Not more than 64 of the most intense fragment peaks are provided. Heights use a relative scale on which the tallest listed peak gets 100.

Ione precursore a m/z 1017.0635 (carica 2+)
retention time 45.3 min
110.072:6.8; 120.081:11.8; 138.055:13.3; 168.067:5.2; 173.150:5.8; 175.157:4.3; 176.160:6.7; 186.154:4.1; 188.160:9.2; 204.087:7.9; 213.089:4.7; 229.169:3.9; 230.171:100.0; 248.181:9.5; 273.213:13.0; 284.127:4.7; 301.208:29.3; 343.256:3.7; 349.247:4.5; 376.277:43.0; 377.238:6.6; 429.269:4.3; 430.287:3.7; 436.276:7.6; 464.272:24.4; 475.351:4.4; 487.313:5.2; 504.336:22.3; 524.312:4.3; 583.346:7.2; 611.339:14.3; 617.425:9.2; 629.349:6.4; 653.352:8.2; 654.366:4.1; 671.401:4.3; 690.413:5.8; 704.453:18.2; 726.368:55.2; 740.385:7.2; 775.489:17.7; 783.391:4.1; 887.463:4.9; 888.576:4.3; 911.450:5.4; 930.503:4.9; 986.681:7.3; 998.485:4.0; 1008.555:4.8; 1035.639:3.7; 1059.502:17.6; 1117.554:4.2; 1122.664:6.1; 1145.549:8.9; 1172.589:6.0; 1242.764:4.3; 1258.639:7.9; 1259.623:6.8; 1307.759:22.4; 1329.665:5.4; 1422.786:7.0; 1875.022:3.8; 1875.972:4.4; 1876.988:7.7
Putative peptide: (tmt)-AYFN(deam)GQSFIASIQK(tmt) 0.99
Chemical formula: C89[13C]8H147N19[15N]2O26 | Matched intensity: 68% | Bonds covered: 13 of 13 | Protein: Laminin subunit alpha-4 (LAMA4, Q16363) | Stretches of unproven order: none
Ion assignments:
110.072:6.8 [none]; 120.081:11.8 [immonium F]; 138.055:13.3 [none]; 168.067:5.2 [none]; 173.150:5.8 [none]; 175.157:4.3 [none]; 176.160:6.7 [none]; 186.154:4.1 [none]; 188.160:9.2 [none]; 204.087:7.9 [none]; 213.089:4.7 [none]; 229.169:3.9 [none]; 230.171:100.0 [whole tag]; 248.181:9.5 [none]; 273.213:13.0 [a1]; 284.127:4.7 [none]; 301.208:29.3 [b1]; 343.256:3.7 [none]; 349.247:4.5 [none]; 376.277:43.0 [y1]; 377.238:6.6 [none]; 429.269:4.3 [none]; 430.287:3.7 [none]; 436.276:7.6 [a2]; 464.272:24.4 [b2]; 475.351:4.4 [none]; 487.313:5.2 [y2-NH3]; 504.336:22.3 [y2]; 524.312:4.3 [none]; 583.346:7.2 [a3]; 611.339:14.3 [b3]; 617.425:9.2 [y3]; 629.349:6.4 [none]; 653.352:8.2 [none]; 654.366:4.1 [none]; 671.401:4.3 [none]; 690.413:5.8 [none]; 704.453:18.2 [y4]; 726.368:55.2 [b4]; 740.385:7.2 [none]; 775.489:17.7 [y5]; 783.391:4.1 [b5]; 887.463:4.9 [none]; 888.576:4.3 [y6]; 911.450:5.4 [b6]; 930.503:4.9 [none]; 986.681:7.3 [none]; 998.485:4.0 [b7]; 1008.555:4.8 [p-NH3 2+]; 1035.639:3.7 [y7]; 1059.502:17.6 [none]; 1117.554:4.2 [a8]; 1122.664:6.1 [y8]; 1145.549:8.9 [b8]; 1172.589:6.0 [none]; 1242.764:4.3 [none]; 1258.639:7.9 [b9]; 1259.623:6.8 [none]; 1307.759:22.4 [y10]; 1329.665:5.4 [b10]; 1422.786:7.0 [y11]; 1875.022:3.8 [none]; 1875.972:4.4 [none]; 1876.988:7.7 [none]

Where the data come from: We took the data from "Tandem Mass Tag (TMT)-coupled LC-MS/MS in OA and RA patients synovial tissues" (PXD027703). organism=Homo sapiens. Recorded for this sample: run type: fraction series; material: synovial tissue; mixed groups: rheumatoid arthritis pools and osteoarthritis pools; extract: high pH reversed-phase peptide fraction. Proteins were digested with trypsin. Tandem mass spectra were obtained on Q Exactive by means of HCD fragmentation.